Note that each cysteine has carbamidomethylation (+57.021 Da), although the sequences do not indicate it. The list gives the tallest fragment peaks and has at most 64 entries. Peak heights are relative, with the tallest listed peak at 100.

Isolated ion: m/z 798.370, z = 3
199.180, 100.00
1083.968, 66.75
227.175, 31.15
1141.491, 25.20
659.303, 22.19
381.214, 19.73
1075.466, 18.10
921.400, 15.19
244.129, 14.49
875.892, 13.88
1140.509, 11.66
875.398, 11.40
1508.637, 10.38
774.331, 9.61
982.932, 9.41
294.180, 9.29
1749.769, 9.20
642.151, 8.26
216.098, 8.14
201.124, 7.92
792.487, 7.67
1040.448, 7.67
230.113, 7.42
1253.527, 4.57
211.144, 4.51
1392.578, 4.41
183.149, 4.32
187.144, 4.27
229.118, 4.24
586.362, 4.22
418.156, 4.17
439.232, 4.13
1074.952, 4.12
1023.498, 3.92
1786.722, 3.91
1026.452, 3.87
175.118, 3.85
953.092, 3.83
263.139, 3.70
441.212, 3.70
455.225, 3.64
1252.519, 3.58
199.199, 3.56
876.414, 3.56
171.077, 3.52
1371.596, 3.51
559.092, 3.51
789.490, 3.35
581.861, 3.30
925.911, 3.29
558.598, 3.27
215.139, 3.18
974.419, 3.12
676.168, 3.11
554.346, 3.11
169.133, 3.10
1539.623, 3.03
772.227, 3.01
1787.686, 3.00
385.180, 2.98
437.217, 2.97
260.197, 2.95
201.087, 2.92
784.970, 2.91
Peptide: none found

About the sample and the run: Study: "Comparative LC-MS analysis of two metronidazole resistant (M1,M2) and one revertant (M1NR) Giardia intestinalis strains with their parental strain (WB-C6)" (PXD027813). Sample organism: Giardia lamblia ATCC 50803. Protein cleavage by trypsin. The instrument in this experiment was Q Exactive Plus; ions were fragmented by HCD.